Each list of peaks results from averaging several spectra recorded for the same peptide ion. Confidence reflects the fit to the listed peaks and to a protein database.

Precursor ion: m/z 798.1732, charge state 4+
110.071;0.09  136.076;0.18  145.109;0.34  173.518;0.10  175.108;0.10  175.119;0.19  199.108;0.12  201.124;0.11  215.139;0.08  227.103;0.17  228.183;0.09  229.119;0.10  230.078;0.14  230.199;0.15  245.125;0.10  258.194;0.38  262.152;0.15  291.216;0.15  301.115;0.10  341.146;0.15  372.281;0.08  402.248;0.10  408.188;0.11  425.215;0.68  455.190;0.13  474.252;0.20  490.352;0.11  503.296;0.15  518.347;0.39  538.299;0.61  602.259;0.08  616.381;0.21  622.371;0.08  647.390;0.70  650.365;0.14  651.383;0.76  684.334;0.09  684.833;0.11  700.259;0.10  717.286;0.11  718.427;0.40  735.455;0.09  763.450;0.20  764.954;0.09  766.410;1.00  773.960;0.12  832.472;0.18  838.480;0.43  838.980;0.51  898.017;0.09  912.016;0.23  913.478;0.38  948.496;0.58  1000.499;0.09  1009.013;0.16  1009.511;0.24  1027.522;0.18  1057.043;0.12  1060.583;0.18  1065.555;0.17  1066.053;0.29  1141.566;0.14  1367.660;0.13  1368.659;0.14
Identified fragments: 175.119 is y1 +R, 262.152 is y2 +S, 425.215 is y3 +Y, 538.299 is y4 +I, 651.383 is y5 +L, 766.410 is y6 +D, 913.478 is y7 +F, 1027.522 is y8 +N, 1141.566 is y9 +N, 1367.660 is y11 +PE, 684.334 is y11 2+, 1009.013 is y15 2+, 1065.555 is y16 2+ +L, 258.194 is b1 +(+144.10)-I, 518.347 is b3 +IF, 647.390 is b4 +E, 718.427 is b5 +A, 832.472 is b6 +N, 1060.583 is b8 +DI, 773.960 is b11 2+ +LTK(+144.10), 838.480 is b12 2+ +E, 912.016 is b13 2+ +F, 245.125 is y2-NH3, 408.188 is y3-NH3, 1009.511 is y8-H2O, 1000.499 is y15-NH3 2+, 1057.043 is y16-NH3 2+, 764.954 is b11-H2O 2+, 230.199 is a1, 490.352 is a3, 199.108 is int(PE-CO), 201.124 is int(DI-CO), 215.139 is int(LT), 227.103 is int(PE), 229.119 is int(DI), 230.078 is int(ND), 301.115 is int(AND), 341.146 is int(PEN), 402.248 is int(K(+144.10)E), 455.190 is int(PENN), 503.296 is int(TK(+144.10)E), 602.259 is int(PENNF), 616.381 is int(LTK(+144.10)E), 650.365 is int(TK(+144.10)EF), 717.286 is int(PENNFD), 136.076 is Imm-Y, 145.109 is tag ion, 684.833 is y11 2+ 13C, 838.980 is b12 2+ 13C, 1066.053 is y16 2+ 13C, 1368.659 is y11 13C
Likeliest peptide: (+144.10)-IIFEANDILTK(+144.10)EFPENNFDLIYSR
Confidence: high, 99%
Mods: an iTRAQ 4-plex tag on the N-terminus and an iTRAQ 4-plex tag on K11 | Elemental formula: C142[13C]6H225N33[15N]2O43 | Calculated mass: 3188.6638 Da

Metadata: organism=Plasmodium falciparum. The peptide ions were fragmented by HCD.